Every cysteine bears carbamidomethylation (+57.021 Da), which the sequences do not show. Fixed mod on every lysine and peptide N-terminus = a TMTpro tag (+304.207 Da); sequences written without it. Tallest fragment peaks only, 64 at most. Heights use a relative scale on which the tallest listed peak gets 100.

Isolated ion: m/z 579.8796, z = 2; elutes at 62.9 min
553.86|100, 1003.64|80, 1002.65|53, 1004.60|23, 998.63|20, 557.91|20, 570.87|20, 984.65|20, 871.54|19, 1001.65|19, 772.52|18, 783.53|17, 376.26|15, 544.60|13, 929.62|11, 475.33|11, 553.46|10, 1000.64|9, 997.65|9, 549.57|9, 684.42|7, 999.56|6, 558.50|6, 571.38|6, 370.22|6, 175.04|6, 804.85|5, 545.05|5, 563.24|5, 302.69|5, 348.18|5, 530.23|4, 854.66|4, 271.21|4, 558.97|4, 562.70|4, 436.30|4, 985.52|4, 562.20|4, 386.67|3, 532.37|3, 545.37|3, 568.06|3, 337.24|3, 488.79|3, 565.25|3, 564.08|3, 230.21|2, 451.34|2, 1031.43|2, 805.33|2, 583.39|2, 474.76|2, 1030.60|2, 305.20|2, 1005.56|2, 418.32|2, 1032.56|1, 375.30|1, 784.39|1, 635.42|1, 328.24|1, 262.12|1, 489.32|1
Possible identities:
1) AVTPVVIR (near certain)
Elemental formula: C47[13C]7H96N12[15N]2O13
Calculated monoisotopic mass: 1157.7457 Da
Precursor error: -0.9 ppm
Intensity explained: 24%
Cleavages seen: 5 of 7
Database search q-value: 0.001
Organism: Streptomyces formicae
Observed mass: 1157.745 Da
What each peak is: y_1 at 175.04 | y_2-NH3 at 271.21 | a_1 at 348.18 | y_3-NH3 at 370.22 | b_1 at 376.26 | b_2 at 475.33 | b_3-H2O at 558.50 | p-H2O++ at 570.87 | y_6 at 684.42 | b_5 at 772.52 | y_7 at 783.53 | y_7 M+1 at 784.39 | b_6 at 871.54 | b_7 at 984.65 | b_7 M+1 at 985.52

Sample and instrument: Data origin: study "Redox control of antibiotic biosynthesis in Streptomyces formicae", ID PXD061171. The biological material was derived from Streptomyces formicae. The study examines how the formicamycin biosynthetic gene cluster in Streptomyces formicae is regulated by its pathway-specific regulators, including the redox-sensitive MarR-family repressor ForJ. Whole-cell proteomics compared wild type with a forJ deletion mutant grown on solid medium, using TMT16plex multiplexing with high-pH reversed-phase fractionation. Sample details: material: whole-cell biomass; medium: SFM agar; time: 5 days growth. The enzyme used for digestion was trypsin. The instrument in this experiment was Orbitrap Eclipse; ions were fragmented by CID. Fragment m/z values are accurate only to about 0.5.